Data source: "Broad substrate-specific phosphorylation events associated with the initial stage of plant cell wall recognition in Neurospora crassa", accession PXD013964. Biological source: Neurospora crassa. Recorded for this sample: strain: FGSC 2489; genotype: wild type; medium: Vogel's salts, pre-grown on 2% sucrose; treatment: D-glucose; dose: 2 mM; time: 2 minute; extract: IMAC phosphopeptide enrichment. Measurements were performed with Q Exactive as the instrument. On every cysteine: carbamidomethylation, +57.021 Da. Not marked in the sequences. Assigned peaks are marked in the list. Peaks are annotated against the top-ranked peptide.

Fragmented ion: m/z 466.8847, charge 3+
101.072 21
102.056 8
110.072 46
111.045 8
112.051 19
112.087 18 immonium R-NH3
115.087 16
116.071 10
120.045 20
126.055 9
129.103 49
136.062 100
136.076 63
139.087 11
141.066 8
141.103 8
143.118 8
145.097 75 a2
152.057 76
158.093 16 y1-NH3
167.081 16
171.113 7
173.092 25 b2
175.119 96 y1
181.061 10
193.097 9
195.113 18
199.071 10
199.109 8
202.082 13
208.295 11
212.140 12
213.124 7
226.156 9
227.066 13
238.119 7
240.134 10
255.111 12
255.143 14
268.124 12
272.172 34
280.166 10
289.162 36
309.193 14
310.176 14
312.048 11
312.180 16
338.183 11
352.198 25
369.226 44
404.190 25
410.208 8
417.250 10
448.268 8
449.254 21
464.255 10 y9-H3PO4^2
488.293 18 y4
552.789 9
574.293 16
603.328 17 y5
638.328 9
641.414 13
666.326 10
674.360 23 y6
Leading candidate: TASNAS[Phospho]LADANKR
Conf.: 80%
Not ruled out: TAS[Phospho]NASLADANKR, probability 15%
Too few site-determining ions to place the modification firmly.